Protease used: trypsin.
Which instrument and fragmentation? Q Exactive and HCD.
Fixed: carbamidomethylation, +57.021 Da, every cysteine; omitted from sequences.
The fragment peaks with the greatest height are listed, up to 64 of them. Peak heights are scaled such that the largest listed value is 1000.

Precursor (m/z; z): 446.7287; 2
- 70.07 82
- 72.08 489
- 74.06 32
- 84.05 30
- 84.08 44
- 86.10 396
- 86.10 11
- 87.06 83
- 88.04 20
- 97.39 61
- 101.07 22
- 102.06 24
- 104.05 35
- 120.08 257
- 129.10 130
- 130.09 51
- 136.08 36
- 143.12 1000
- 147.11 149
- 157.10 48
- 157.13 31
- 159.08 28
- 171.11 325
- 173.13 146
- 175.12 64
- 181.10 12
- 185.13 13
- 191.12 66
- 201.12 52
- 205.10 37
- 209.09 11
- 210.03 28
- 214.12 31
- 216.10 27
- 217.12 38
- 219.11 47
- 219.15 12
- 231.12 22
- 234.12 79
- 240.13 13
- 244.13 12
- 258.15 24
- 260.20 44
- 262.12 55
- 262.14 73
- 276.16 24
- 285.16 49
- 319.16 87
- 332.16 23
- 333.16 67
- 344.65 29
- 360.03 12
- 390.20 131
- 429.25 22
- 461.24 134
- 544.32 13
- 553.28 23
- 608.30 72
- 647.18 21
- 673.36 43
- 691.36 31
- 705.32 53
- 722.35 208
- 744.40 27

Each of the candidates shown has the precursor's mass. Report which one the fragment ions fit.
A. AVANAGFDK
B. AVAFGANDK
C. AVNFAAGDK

(C)

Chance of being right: 0.99
Labelled peaks: [(147.11, "y1"), (262.14, "y2"), (319.16, "y3"), (390.20, "y4"), (461.24, "y5"), (608.30, "y6"), (722.35, "y7"), (171.11, "b2"), (285.16, "b3"), (129.10, "y1-H2O"), (130.09, "y1-NH3"), (244.13, "y2-H2O"), (705.32, "y7-NH3"), (143.12, "a2"), (191.12, "internal-FA-CO"), (214.12, "internal-VN"), (219.11, "internal-FA"), (234.12, "internal-NF-CO"), (262.12, "internal-NF"), (333.16, "internal-NFA"), (72.08, "Imm-V"), (84.08, "Imm-K-NH3"), (87.06, "Imm-N"), (88.04, "Imm-D"), (120.08, "Imm-F")]